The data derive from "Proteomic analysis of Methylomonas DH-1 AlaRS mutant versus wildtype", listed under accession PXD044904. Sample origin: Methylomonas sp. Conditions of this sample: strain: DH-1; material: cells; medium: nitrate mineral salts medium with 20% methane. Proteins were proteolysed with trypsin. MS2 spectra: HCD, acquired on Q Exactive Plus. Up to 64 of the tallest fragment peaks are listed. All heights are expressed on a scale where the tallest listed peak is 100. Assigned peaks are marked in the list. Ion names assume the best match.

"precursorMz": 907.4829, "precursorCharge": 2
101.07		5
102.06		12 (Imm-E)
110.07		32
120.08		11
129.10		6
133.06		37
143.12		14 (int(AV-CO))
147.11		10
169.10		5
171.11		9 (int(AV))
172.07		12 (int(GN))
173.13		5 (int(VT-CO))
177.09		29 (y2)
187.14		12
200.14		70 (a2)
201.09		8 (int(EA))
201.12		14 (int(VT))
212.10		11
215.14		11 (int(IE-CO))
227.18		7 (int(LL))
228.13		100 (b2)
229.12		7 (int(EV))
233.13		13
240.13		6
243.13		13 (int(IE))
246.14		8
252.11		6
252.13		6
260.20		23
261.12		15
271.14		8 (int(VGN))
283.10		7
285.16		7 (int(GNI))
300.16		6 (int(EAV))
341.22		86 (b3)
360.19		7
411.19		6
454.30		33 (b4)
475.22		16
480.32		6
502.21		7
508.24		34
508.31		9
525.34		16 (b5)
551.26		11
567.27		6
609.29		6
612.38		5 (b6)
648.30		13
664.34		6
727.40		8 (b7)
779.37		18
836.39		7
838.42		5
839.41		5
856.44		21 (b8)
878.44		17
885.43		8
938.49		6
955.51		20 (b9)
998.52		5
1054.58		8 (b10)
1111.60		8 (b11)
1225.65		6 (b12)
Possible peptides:
- (cam)-GLLLASDEVVGNIEAVTG (prob. 75%)